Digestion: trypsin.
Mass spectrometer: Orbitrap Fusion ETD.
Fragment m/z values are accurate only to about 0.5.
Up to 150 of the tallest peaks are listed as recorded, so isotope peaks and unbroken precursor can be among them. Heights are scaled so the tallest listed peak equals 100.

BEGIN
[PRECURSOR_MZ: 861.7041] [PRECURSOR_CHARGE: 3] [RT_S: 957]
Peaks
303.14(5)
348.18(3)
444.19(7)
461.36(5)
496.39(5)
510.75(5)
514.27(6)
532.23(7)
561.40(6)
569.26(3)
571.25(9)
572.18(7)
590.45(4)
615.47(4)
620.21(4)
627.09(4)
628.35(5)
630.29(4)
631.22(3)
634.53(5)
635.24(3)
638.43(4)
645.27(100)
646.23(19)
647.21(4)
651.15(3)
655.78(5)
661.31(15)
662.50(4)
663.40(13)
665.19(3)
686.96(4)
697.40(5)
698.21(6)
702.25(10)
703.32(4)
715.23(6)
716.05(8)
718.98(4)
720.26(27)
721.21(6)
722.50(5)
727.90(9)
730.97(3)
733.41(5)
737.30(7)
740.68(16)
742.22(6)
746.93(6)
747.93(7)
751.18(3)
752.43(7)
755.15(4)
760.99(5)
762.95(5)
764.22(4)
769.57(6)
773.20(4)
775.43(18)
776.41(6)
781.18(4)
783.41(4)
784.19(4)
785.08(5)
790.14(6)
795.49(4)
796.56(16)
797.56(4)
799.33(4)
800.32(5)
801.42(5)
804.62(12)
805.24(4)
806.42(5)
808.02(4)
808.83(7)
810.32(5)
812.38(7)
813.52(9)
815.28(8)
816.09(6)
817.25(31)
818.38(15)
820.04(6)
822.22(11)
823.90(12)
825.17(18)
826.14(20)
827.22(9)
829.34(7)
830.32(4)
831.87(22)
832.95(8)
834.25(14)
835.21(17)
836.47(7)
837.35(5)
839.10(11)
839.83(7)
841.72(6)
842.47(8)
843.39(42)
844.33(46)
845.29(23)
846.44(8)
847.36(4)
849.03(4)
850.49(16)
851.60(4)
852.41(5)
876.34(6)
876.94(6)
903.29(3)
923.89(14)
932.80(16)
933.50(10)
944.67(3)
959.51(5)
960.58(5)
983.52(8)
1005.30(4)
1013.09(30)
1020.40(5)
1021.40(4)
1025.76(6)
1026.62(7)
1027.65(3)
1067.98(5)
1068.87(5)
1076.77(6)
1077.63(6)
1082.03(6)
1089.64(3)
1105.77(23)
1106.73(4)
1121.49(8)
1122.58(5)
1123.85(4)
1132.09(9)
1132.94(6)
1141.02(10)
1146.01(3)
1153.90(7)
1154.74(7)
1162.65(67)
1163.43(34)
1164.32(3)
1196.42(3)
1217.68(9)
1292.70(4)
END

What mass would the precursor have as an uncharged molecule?
Neutral mass = 3 × (m/z − 1.00728) = 2582.090 Da.

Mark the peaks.
303.14,y2 +QR
720.26,y5 +C(+57.02)KE
835.21,y6 +D
1020.40,y8 +GK
1121.49,y9 +T
663.40,y11^2+ +GF
727.90,y12^2+ +E
796.56,y13^2+ +H
1013.09,y16^2+ +C(+57.02)IC(+57.02)
1105.77,y18^2+ +GQ
1162.65,y19^2+ +N
775.43,y19^3+
1141.02,b19^2+
817.25,y6-H2O
815.28,b7-NH3
1132.09,b19-H2O^2+
702.25,y5-H2O or b6-NH3
932.80,y15^2+ or b16^2+
721.21,y5 M+1
818.38,y6-H2O M+1
1021.40,y8 M+1
1122.58,y9 M+1

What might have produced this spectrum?
C(+57.02)VNGQC(+57.02)IC(+57.02)HEGFTGKDC(+57.02)KEQR
Confidence: 0.99

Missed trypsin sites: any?
2: after K15 and K18.